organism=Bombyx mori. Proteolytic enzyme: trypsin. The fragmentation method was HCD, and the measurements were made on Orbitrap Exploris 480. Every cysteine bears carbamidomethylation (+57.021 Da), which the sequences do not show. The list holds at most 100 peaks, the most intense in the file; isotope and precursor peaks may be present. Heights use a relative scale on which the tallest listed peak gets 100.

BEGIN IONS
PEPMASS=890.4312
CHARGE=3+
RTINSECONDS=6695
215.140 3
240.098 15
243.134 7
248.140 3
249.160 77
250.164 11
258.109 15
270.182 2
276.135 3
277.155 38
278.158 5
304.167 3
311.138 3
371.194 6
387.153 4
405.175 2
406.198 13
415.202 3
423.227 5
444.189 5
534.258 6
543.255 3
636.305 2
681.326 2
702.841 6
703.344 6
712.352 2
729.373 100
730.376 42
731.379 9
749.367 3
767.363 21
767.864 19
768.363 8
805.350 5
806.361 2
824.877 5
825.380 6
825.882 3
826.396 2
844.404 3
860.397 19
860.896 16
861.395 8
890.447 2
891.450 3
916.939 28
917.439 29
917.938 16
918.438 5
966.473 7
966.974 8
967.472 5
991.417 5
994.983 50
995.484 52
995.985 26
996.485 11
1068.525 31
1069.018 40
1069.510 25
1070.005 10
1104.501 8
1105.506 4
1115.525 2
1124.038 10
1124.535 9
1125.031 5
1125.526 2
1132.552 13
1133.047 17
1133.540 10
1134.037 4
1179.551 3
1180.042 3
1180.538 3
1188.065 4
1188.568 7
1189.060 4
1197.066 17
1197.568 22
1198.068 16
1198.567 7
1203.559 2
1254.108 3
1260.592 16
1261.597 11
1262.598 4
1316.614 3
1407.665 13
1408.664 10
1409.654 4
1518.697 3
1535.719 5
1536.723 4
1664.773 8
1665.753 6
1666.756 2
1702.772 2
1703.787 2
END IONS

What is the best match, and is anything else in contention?
YLEQFGVIADEATTMRDPFFYR - 0.99

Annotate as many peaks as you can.
215.140: int(LE-CO) | 240.098: int(EQ-H2O) | 243.134: int(LE) | 248.140: int(QF-CO) | 249.160: a(2) | 250.164: a(2) M+1 | 258.109: int(EQ) | 270.182: int(GVI) | 276.135: int(QF) | 277.155: b(2) | 278.158: b(2) M+1 | 304.167: int(FGV) | 311.138: int(FY) | 371.194: int(LEQ) | 387.153: int(ADEA) | 406.198: b(3) | 534.258: b(4) | 681.326: b(5) | 702.841: y(11)^2+ | 703.344: y(11)^2+ M+1 | 712.352: y(5)-NH3 | 729.373: y(5) | 730.376: y(5) M+1 | 731.379: y(5) M+2 | 767.363: y(12)^2+ | 767.864: y(12)^2+ M+1 | 768.363: y(12)^2+ M+2 | 824.877: y(13)^2+ | 825.380: y(13)^2+ M+1 | 825.882: y(13)^2+ M+2 | 826.396: y(6)-H2O | 844.404: y(6) | 860.397: y(14)^2+ | 860.896: y(14)^2+ M+1 | 861.395: y(14)^2+ M+2 | 916.939: y(15)^2+ | 917.439: y(15)^2+ M+1 | 917.938: y(15)^2+ M+2 | 918.438: y(15)^2+ M+3 | 966.473: y(16)^2+ | 966.974: y(16)^2+ M+1 | 967.472: y(16)^2+ M+2 | 994.983: y(17)^2+ | 995.484: y(17)^2+ M+1 | 995.985: y(17)^2+ M+2 | 996.485: y(17)^2+ M+3 | 1068.525: y(18)^2+ | 1069.018: y(18)^2+ M+1 | 1069.510: y(18)^2+ M+2 | 1070.005: y(18)^2+ M+3 | 1124.038: y(19)-NH3^2+ | 1124.535: y(19)-NH3^2+ M+1 | 1125.031: y(19)-NH3^2+ M+2 | 1125.526: y(19)-NH3^2+ M+3 | 1132.552: y(19)^2+ | 1133.047: y(19)^2+ M+1 | 1133.540: y(19)^2+ M+2 | 1134.037: y(19)^2+ M+3 | 1188.065: y(20)-H2O^2+ | 1188.568: y(20)-H2O^2+ M+1 | 1189.060: y(20)-H2O^2+ M+2 | 1197.066: y(20)^2+ | 1197.568: y(20)^2+ M+1 | 1198.068: y(20)^2+ M+2 | 1198.567: y(20)^2+ M+3 | 1316.614: y(10)-NH3 | 1702.772: y(14)-NH3 | 1703.787: y(14)-NH3 M+1

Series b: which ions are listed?
b2, b3, b4 and b5.

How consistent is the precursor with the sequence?
The error is +3.2 ppm relative to the theoretical m/z of 890.4283.

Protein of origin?
Phenoloxidase subunit 2 (Q27452), residues 383 to 404 (shared; other genes: 2).

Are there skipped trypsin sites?
The count is 1, after R16.